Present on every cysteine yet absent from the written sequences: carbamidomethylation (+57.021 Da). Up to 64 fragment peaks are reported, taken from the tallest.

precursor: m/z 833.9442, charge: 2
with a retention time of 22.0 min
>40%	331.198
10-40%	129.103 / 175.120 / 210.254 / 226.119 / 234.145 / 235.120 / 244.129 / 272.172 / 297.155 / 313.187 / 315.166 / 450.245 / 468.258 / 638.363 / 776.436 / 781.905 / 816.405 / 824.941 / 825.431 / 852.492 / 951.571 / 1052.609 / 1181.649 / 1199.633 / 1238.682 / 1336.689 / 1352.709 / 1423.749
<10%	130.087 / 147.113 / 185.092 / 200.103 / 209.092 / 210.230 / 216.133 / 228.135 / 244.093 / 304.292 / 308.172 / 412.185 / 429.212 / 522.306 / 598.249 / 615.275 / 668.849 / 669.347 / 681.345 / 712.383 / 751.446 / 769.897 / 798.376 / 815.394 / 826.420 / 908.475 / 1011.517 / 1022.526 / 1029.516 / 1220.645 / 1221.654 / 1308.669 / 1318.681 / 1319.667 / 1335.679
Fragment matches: y1 +K (147.113) | y2 +S (234.145) | y3 +P (331.198) | y4 +H (468.258) | y6 +GI (638.363) | y7 +I (751.446) | y8 +T (852.492) | y9 +V (951.571) | y10 +T (1052.609) | y11 +E (1181.649) | y12 +G (1238.682) | y13 +N (1352.709) | y14 +A (1423.749) | y14++ (712.383) | y15++ +K (776.436) | b2 +DK (244.129) | b3 +A (315.166) | b4 +N (429.212) | b6 +GE (615.275) | b8 +TV (815.394) | b10 +TI (1029.516) | b12 +GI (1199.633) | b13 +H (1336.689) | b13++ (668.849) | y1-H2O (129.103) | y1-NH3 (130.087) | y3-H2O (313.187) | y4-H2O (450.245) | y12-NH3 (1221.654) | y13-NH3 (1335.679) | b2-H2O (226.119) | b3-H2O (297.155) | b4-NH3 (412.185) | b6-NH3 (598.249) | b8-NH3 (798.376) | b10-H2O (1011.517) | b13-H2O (1318.681) | b13-NH3 (1319.667) | a2 (216.133) | precursor-H2O++ (824.941) | precursor-NH3++ (825.431) | internal-PS (185.092) | internal-HP (235.120) | internal-GIH (308.172) | b13++ isotope (669.347)
Candidate sequences:
1. DKANGETVTIGIHPSK | almost certain, 99%
Chemical formula: C71H119N21O25
Precursor mass error: +3.1 ppm
Protein's organism: Toxoplasma gondii
Neutral mass: 1665.874 Da
Order not fixed by the main ion series: G11-I12

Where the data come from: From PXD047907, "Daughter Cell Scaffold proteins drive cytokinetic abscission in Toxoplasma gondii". Source species: Toxoplasma gondii GT1. The study characterises Daughter Cell Scaffold proteins (DCS1, DCS2, PP2A-B2/DCS3) needed for cytokinetic abscission in Toxoplasma gondii tachyzoites. HA-tagged auxin-degradable strains and the parental Tir1 strain were used in anti-HA co-immunoprecipitations, with input and bound fractions analysed by mass spectrometry to find interacting partners. Sample details: material: tachyzoites. The proteins were cleaved with trypsin. Tandem mass spectra were obtained on Q Exactive.